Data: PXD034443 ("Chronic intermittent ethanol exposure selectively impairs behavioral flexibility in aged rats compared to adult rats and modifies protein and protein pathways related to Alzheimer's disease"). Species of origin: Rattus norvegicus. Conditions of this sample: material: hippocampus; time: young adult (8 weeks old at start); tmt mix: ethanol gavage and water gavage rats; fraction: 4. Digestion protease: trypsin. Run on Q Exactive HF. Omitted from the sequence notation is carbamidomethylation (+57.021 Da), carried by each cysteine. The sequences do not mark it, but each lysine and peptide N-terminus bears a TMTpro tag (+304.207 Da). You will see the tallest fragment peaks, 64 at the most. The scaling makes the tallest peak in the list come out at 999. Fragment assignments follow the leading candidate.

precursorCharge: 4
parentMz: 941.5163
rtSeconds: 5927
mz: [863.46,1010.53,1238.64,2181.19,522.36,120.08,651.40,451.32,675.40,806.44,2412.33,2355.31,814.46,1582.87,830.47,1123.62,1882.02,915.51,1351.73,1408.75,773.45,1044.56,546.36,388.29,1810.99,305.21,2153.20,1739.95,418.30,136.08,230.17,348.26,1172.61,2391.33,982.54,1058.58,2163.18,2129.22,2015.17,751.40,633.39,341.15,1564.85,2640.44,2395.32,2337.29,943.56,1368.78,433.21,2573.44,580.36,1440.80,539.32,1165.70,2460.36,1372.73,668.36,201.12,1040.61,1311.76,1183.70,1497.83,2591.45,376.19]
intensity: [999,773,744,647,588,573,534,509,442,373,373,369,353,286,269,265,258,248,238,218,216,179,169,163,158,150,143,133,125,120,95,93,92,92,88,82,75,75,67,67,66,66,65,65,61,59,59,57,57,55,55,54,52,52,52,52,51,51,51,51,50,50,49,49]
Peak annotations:
m/z 451.32: y1 +K
m/z 522.36: y2 +A
m/z 651.40: y3 +E
m/z 814.46: y4 +Y
m/z 915.51: y5 +T
m/z 1044.56: y6 +E
m/z 1172.61: y7 +Q
m/z 1372.73: y9 +SL
m/z 1582.87: y11 +PL
m/z 2015.17: y12 +K
m/z 2129.22: y13 +N
m/z 2355.31: y15 +PE
m/z 2412.33: y16 +G
m/z 2640.44: y18 +DI
m/z 418.30: b1 +L
m/z 546.36: b2 +Q
m/z 675.40: b3 +E
m/z 806.44: b4 +M
m/z 863.46: b5 +G
m/z 1010.53: b6 +F
m/z 1123.62: b7 +I
m/z 1238.64: b8 +D
m/z 1351.73: b9 +I
m/z 1408.75: b10 +G
m/z 2181.19: b14
m/z 2391.33: b16 +PL
m/z 2591.45: b18 +SL
m/z 633.39: y3-H2O
m/z 1564.85: y11-H2O
m/z 2337.29: y15-H2O
m/z 2395.32: y16-NH3
m/z 2163.18: b14-H2O
m/z 2460.36: b17-H2O
m/z 2573.44: b18-H2O
m/z 982.54: a6
m/z 2153.20: a14
m/z 1882.02: precursor++
m/z 201.12: int(LS)
m/z 341.15: int(PEN)
m/z 376.19: int(FID)
m/z 433.21: int(GFID)
m/z 539.32: int(PLSLQ)
m/z 668.36: int(PLSLQE)
m/z 773.45: int(PENK)
m/z 120.08: imm F
m/z 136.08: imm Y
m/z 305.21: intact tag
Shortlist:
1) LQEMGFIDIGPENKPLSLQETYEAK - confident, 99%
Molecular formula: C151[13C]21H275N33[15N]6O51S
Calculated monoisotopic mass: 3762.0371 Da
Mass error: -0.3 ppm
Explained intensity: 88%
Cleavages seen: 21 of 24
Taxon: Rattus norvegicus
Observed mass: 3762.036 Da
Order not fixed by the main ion series: P11-E12, P15-L16, S17-L18